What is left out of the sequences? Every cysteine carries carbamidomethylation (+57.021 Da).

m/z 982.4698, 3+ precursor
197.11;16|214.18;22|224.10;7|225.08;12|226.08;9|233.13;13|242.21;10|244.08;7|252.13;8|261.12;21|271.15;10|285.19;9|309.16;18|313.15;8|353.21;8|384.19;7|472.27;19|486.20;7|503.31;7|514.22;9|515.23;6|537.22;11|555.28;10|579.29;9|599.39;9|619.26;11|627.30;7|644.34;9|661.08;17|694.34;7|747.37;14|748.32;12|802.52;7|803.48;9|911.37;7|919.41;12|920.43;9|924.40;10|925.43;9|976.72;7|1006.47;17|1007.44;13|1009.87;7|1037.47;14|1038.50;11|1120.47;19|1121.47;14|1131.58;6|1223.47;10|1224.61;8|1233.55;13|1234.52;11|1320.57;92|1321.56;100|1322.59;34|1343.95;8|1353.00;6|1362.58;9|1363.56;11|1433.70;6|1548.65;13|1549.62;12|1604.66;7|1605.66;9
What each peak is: a2+ 214.18, b2-H2O+ 224.10, b2-NH3+ 225.08, b2+ 242.21, y2+ 252.13, y3+ 309.16, b3-H2O+ 353.21, y4+ 472.27, b5-NH3+ 555.28, y5+ 619.26, y7+ 747.37, b8-NH3+ 911.37, y9+ 919.41, y9+ M+1 920.43, prec-H2O+++ 976.72, y10+ 1006.47, y10+ M+1 1007.44, y18++ 1009.87, y11+ 1120.47, y11+ M+1 1121.47, y12+ 1233.55, y12+ M+1 1234.52, y24++ 1353.00, y13+ 1362.58, y14+ 1548.65, y14+ M+1 1549.62
Sequence: QLENSLNEFGEK(+8)WELNSGDGAFYGPK(+8)
Probability: 99%
Mods: a heavy SILAC label on K12 and a heavy SILAC label on K26; Formula: C119[13C]12H189N29[15N]4O44; Theoretical neutral mass: 2944.3850 Da; Precursor error: +0.9 ppm; Cleavages seen: 13 of 25; Protein: Threonine--tRNA ligase 1, cytoplasmic (TARS1, P26639); Location: 518-543; Residues whose order the peaks leave open: Q1-L2, E3-E8, F9-K12, G18-D19, G20-A21, P25-K26

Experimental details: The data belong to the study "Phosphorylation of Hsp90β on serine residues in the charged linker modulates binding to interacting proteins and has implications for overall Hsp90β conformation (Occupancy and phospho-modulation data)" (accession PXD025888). Species of origin: Homo sapiens. Instrument used: Orbitrap Fusion. MS2 resolution: low (0.5 m/z tolerance).